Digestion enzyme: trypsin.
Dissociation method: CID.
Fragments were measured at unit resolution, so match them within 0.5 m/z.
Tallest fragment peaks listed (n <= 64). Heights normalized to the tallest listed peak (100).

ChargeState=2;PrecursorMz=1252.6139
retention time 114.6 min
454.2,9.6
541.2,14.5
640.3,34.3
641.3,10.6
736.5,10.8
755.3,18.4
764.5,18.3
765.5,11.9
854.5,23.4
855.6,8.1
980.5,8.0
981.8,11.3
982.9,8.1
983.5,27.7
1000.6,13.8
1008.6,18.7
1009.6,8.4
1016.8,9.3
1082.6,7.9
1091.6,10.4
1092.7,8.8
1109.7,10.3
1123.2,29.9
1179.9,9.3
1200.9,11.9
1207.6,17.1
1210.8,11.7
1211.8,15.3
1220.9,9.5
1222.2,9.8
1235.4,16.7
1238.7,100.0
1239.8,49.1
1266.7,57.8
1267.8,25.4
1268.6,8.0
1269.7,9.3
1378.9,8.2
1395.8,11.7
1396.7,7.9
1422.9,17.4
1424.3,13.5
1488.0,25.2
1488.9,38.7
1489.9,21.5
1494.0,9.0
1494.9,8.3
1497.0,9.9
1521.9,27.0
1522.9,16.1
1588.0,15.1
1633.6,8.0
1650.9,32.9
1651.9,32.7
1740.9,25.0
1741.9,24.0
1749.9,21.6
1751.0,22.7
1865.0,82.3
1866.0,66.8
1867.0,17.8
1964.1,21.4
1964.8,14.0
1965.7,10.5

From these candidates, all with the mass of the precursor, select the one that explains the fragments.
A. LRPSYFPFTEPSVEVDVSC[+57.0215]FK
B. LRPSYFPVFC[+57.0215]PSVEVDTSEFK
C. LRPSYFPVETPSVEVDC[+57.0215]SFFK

Which one? A, LRPSYFPFTEPSVEVDVSC[+57.0215]FK.

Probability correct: 0.99
Peak assignments: 454.2 -> y3 or b4; 541.2 -> y4; 640.3 -> y5; 641.3 -> y5 13C; 736.5 -> a6; 755.3 -> y6; 764.5 -> b6; 854.5 -> y7; 855.6 -> y7 13C; 980.5 -> a8; 983.5 -> y8; 1008.6 -> b8; 1009.6 -> b8 13C; 1082.6 -> y9; 1091.6 -> b9-H2O; 1109.7 -> b9; 1238.7 -> b10; 1239.8 -> b10 13C; 1266.7 -> y11; 1267.8 -> y11 13C; 1395.8 -> y12; 1396.7 -> y12 13C; 1422.9 -> b12; 1521.9 -> b13; 1522.9 -> b13 13C; 1650.9 -> b14; 1651.9 -> b14 13C; 1740.9 -> y15; 1741.9 -> y15 13C; 1749.9 -> b15; 1751.0 -> b15 13C; 1865.0 -> b16; 1866.0 -> b16 13C; 1964.1 -> b17